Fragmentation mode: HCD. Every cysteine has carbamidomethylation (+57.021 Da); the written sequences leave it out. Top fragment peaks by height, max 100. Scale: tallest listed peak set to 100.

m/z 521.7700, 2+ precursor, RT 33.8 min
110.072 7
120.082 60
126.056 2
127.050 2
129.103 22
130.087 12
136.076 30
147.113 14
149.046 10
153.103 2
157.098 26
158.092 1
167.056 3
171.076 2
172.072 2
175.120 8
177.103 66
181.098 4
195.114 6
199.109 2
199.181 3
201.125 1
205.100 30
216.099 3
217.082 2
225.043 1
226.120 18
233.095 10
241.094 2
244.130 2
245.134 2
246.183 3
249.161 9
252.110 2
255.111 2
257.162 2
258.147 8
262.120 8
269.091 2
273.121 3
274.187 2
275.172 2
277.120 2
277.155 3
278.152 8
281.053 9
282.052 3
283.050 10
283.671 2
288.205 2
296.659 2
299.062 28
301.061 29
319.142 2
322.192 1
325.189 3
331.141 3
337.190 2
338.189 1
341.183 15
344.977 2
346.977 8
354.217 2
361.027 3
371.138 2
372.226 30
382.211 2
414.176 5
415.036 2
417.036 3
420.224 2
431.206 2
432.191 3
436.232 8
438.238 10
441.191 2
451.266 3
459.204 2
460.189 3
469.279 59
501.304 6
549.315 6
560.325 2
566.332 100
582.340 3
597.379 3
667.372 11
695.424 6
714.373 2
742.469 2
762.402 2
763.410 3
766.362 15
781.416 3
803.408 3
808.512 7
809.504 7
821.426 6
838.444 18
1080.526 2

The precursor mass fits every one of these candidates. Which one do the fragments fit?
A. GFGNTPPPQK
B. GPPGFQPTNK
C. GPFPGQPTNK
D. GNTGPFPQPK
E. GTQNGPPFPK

A

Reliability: 99%
Ion assignments: 120.08 = imm(F), 129.10 = y1-18, 130.09 = y1-17, 147.11 = y1, 172.07 = internal-GN, 177.10 = a2, 181.10 = internal-TP-18, 195.11 = internal-PP, 199.11 = internal-TP, 205.10 = b2, 216.10 = internal-NT, 226.12 = internal-PQ, 255.11 = internal-GNT-18, 257.16 = y2-18, 258.15 = y2-17, 262.12 = b3, 273.12 = internal-GNT, 275.17 = y2, 283.67 = y5^2, 319.14 = internal-FGN, 325.19 = y6-18^2, 354.22 = y3-18, 372.23 = y3, 382.21 = y7-18^2, 420.22 = internal-PPPQ, 451.27 = y4-18, 459.20 = b5-18, 460.19 = b5-17, 469.28 = y4, 566.33 = y5, 667.37 = y6, 763.41 = y7-18, 781.42 = y7, 821.43 = y8-17, 838.44 = y8